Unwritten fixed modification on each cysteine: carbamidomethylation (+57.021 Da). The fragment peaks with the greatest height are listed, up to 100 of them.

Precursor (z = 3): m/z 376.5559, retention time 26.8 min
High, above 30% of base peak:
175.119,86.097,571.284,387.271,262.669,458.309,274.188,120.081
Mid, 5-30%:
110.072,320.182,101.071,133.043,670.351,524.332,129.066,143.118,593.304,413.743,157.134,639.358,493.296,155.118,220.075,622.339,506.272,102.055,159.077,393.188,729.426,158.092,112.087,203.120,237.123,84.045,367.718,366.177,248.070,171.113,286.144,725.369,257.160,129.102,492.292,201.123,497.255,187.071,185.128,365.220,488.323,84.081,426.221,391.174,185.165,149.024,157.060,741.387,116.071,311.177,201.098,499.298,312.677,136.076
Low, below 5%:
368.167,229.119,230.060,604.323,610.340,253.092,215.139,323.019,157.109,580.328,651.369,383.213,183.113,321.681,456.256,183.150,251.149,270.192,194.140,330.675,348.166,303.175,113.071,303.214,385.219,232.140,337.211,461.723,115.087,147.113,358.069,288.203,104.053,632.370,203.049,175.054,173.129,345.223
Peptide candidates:
1. IRDADVALVR (0.99)
Formula: C48H86N16O15
Calculated mass: 1126.6459 Da
Precursor error: +0.0 ppm
Intensity explained: 47%
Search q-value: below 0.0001
Protein: DNA primase (dnaG, Q0RP59)
Position in protein: 79-88
Neutral mass: 1126.646 Da
Order not fixed by the main ion series: I1-R2
Marked peaks:
ion	m/z
Imm-L/I	86.097
Imm-R-NH3	112.087
internal VA-CO	143.118
y1-H2O	157.109
internal AL-CO	157.134
y1-NH3	158.092
internal DA-CO	159.077
internal VA	171.113
y1	175.119
internal AL	185.128
internal DA	187.071
y3(2+)	194.140
y2-NH3	257.160
b2	270.192
y2	274.188
b5(2+)	286.144
b3	385.219
y3	387.271
b4	456.256
y4	458.309
b5	571.284
b6	670.351
b7	741.387

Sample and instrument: Sample from Frankia alni ACN14a. Recorded for this sample: strain: ACN14a. For digestion, trypsin was used. These spectra were measured on Q Exactive.